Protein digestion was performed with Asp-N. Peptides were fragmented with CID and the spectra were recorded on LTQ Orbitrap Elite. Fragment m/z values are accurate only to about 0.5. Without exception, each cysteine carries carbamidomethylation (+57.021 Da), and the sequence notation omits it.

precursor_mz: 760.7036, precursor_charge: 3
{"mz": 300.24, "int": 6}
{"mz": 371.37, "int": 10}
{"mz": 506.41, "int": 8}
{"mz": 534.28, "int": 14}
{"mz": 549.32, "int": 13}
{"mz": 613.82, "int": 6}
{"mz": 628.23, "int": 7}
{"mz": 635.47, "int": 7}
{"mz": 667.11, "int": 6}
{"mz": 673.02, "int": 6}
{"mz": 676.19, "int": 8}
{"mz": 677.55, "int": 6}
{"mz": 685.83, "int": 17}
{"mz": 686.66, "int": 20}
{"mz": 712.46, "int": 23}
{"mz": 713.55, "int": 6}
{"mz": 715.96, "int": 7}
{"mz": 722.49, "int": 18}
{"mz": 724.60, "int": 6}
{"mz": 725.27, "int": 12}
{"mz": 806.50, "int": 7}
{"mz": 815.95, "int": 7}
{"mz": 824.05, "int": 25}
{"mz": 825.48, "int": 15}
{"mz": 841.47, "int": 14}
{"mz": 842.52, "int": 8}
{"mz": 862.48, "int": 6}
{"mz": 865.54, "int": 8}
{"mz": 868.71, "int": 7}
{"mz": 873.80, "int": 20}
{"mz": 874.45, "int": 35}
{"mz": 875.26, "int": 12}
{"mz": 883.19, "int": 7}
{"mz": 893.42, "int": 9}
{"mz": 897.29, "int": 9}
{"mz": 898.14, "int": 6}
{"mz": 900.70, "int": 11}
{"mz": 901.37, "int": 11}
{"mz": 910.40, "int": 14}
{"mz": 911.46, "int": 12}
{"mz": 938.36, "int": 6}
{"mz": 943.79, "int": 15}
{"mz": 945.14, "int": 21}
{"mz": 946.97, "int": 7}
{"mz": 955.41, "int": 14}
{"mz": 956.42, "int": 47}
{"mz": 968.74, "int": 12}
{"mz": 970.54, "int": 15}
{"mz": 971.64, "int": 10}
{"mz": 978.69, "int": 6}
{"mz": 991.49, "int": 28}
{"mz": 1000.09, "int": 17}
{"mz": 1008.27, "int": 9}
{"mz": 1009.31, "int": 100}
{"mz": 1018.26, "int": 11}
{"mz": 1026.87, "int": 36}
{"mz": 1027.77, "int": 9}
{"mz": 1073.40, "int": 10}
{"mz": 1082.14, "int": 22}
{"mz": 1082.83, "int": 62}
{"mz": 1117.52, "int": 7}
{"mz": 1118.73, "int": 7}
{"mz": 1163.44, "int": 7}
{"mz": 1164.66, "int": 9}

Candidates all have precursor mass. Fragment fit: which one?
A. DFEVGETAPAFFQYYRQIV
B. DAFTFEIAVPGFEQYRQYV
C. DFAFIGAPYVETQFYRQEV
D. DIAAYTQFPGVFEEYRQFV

D: DIAAYTQFPGVFEEYRQFV.

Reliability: 99%
Fragment matches: [(1082.83, "y18++"), (1026.87, "y17++"), (712.46, "y5"), (1082.14, "b18++"), (685.83, "y11++"), (970.54, "y7"), (955.41, "y15++"), (841.47, "y6"), (910.40, "b8"), (534.28, "b5"), (549.32, "y4"), (371.37, "b4"), (971.64, "y7 iso1"), (893.42, "b8-NH3"), (842.52, "y6 iso1"), (635.47, "b6"), (1117.52, "y8"), (713.55, "y5 iso1"), (300.24, "b3")]